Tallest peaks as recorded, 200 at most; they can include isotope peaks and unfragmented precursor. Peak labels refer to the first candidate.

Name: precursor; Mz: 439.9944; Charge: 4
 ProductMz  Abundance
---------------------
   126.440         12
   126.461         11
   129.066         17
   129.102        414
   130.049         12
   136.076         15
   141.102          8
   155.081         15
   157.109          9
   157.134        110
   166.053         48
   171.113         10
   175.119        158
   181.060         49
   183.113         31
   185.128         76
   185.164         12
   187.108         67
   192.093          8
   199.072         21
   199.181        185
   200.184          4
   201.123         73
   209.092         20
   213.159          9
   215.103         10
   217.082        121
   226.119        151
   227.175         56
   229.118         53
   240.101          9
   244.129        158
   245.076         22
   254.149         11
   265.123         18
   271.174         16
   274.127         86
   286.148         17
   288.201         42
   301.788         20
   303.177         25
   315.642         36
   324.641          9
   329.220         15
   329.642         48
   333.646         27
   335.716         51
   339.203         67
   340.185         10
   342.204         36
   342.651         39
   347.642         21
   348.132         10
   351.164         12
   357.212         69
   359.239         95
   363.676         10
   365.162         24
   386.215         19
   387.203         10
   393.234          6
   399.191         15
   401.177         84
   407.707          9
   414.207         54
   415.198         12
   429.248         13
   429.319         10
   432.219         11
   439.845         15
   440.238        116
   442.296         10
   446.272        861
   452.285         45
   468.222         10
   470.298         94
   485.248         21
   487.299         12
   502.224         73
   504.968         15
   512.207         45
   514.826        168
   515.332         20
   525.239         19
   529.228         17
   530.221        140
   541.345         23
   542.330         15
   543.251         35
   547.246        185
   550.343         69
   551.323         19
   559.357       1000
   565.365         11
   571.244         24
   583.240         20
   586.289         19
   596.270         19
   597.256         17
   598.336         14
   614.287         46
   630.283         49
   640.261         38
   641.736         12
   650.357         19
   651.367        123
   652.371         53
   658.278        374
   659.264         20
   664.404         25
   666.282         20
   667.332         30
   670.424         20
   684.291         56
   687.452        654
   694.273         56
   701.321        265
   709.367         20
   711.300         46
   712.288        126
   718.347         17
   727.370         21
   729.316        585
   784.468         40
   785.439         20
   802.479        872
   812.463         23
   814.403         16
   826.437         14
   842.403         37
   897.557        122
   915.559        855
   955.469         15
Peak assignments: y1-H2O at 157.109; internal AI-CO at 157.134; y1 at 175.119; internal LS-H2O at 183.113; internal AI at 185.128; internal IL-CO at 199.181; internal IL-CO isotope at 200.184; internal LS at 201.123; a2 at 217.082; internal IL at 227.175; internal LD at 229.118; internal DK at 244.129; b2 at 245.076; y2-NH3 at 271.174; y2 at 288.201; internal KLS at 329.220; b5++ at 329.642; y6-NH3++ at 335.716; internal ILD at 342.204; internal LDK at 357.212; y3 at 359.239; b6++ at 365.162; y7-NH3++ at 393.234; b3 at 401.177; internal REQ at 414.207; y4-NH3 at 429.248; y4 at 446.272; internal ILDK at 470.298; internal REQA at 485.248; a4 at 502.224; y13+++ at 504.968; b4-H2O at 512.207; y9++ at 514.826; y9++ isotope at 515.332; b4 at 530.221; y5-H2O at 541.345; y5-NH3 at 542.330; internal EREQ at 543.251; y10++ at 550.343; y5 at 559.357; a5 at 630.283; b5-H2O at 640.261; b5 at 658.278; y6-NH3 at 670.424; y6 at 687.452; a6 at 701.321; b6-H2O at 711.300; b6-NH3 at 712.288; b6 at 729.316; y7-H2O at 784.468; y7-NH3 at 785.439; y7 at 802.479; y14-H2O++ at 812.463; a7 at 814.403; b7 at 842.403; y8-H2O at 897.557; y8 at 915.559
Leading candidate: DEREQAILDKLSAIR
Certainty: 99%
Calculated monoisotopic mass: 1755.9479 Da | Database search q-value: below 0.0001 | Protein: Uncharacterized protein (SMACR_05521, A0A8S8ZW50) | Observed mass: 1755.948 Da | Residues the ladder does not order: D1-E2

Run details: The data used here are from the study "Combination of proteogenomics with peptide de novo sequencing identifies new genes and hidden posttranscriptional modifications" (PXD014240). This sample is of Sordaria macrospora origin. The sample: strain: R19027 (wild type); genotype: wild type; genome: PRJNA391581; material: mycelium; time: 7 days; medium: BMM liquid medium; method: trypsin digestion, pH 8. Digestion of the proteins employed trypsin.